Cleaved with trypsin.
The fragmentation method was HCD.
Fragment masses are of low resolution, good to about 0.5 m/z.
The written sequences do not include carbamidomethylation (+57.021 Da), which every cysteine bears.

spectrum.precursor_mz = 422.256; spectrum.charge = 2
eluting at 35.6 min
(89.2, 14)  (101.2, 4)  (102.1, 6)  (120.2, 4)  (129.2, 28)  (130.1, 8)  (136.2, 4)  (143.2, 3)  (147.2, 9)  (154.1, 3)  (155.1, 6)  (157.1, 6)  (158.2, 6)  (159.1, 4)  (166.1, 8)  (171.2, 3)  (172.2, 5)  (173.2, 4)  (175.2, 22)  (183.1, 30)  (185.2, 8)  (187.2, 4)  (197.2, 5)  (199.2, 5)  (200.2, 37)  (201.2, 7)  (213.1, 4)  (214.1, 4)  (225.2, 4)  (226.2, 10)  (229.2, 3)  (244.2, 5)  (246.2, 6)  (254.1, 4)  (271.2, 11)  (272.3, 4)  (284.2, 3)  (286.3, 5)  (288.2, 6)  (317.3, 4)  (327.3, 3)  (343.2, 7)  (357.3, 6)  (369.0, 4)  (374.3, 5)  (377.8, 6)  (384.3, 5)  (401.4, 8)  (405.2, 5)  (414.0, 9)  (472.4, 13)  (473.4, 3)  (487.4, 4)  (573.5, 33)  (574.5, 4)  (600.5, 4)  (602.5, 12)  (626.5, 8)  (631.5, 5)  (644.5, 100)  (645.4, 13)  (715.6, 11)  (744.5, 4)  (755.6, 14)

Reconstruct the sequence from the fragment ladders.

The precursor sits at m/z 422.256 with charge 2+, so the neutral mass is 842.497 Da.

y ladder, starting at 19.018 for water plus a proton, read from the C-terminus:
y1 175.2: +156.2 = R
y2 288.2: +113.0 = L/I
y3 401.4: +113.2 = L/I
y4 472.4: +71.0 = A
y5 573.5: +101.1 = T
y6 644.5: +71.0 = A
Last y ion to whole peptide (MH+): 199.0 = a gap (could be A + K/Q, in either order)

In the b series, reading runs from the N-terminus and begins at a proton (1.007):
b2 200.2: +199.2 = a gap (could be A + K/Q, in either order)
b3 271.2: +71.0 = A

The steps fix <199.2>ATALLR, where a mass stands for residues that they leave open. I and L are not distinguished.

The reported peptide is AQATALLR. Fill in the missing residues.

AQ weighs 199.096, for the gap of 199.2.
Total: 842.497 Da calculated, 842.497 Da from the precursor.

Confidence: near certain, 99%
Annotation:
| m/z | ion |
|---|---|
| 172.2 | a2 |
| 175.2 | y1 |
| 183.1 | b2-NH3 |
| 200.2 | b2 |
| 254.1 | b3-NH3 |
| 271.2 | b3 |
| 288.2 | y2 |
| 384.3 | y3-NH3 |
| 401.4 | y3 |
| 472.4 | y4 |
| 473.4 | y4 isotope |
| 573.5 | y5 |
| 574.5 | y5 isotope |
| 626.5 | y6-H2O |
| 644.5 | y6 |
| 645.4 | y6 isotope |
| 755.6 | y7-NH3 |